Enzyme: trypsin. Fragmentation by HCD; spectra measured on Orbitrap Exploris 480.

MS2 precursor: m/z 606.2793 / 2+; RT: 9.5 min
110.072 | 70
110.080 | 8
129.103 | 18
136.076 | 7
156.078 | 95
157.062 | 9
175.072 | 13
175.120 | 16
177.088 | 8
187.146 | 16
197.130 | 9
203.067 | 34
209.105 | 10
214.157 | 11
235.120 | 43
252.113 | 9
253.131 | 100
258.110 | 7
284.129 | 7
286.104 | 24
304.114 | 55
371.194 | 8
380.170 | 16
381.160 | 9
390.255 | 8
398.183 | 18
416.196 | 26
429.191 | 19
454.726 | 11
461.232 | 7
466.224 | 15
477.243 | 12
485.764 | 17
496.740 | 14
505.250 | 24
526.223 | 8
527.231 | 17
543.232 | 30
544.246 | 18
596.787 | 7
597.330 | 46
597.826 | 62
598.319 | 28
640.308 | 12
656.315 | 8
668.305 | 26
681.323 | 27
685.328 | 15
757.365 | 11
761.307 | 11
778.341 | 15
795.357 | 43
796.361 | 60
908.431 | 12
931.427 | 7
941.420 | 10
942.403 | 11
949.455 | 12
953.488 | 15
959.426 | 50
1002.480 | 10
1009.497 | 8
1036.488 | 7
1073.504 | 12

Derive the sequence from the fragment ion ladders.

The 2+ precursor at m/z 606.2793 corresponds to a neutral mass of 1210.544 Da.

Take water plus a proton (19.018) as the start and read the y series from the C-terminus:
y1 156.078: +137.060 = H
y2 253.131: +97.053 = P
y3 416.196: +163.065 = Y
y4 544.246: +128.050 = Q
y5 681.323: +137.077 = H
y6 795.357: +114.034 = N
y7 908.431: +113.074 = L/I
y8 1009.497: +101.066 = T
Spacing between the final y ion and MH+: 202.05 = a gap that may be D + S (this step gives no order)

b ions, from the N-terminus, starting at a proton (1.007):
b2 203.067: +202.060 = a gap that may be A + M, or C + V, or D + S (this step gives no order)
b3 304.114: +101.047 = T
b(n) 668.305: +364.191 = a gap of unknown composition
b(n) 796.361: +128.056 = Q
b(n) 959.426: +163.065 = Y
(MH+ - H2O) less the final b ion: 234.11 = a gap that may be A + Y, or F + S, or H + P (this step gives no order)

Combined: [202.060]TLNHQYPH. These steps give only the mass of each gap. Leu and Ile weigh the same, so both are written L.

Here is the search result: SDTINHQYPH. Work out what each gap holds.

SD weighs 202.059, for the gap of 202.060.
Calculated mass 1210.537 Da; observed 1210.544 Da.

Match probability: 0.99
Ion assignments: 156.078 = y1, 253.131 = y2, 416.196 = y3, 544.246 = y4, 681.323 = y5, 795.357 = y6, 398.183 = y6²⁺, 908.431 = y7, 454.726 = y7²⁺, 1009.497 = y8, 505.250 = y8²⁺, 203.067 = b2, 304.114 = b3, 668.305 = b6, 796.361 = b7, 959.426 = b8, 235.120 = y2-H2O, 527.231 = y4-NH3, 496.740 = y8-NH3²⁺, 286.104 = b3-H2O, 778.341 = b7-H2O, 941.420 = b8-H2O, 942.403 = b8-NH3, 175.072 = a2, 640.308 = a6, 931.427 = a8, 252.113 = internal-NH, 380.170 = internal-NHQ, 429.191 = internal-HQY, 543.232 = internal-NHQY, 110.072 = imm(H), 136.076 = imm(Y)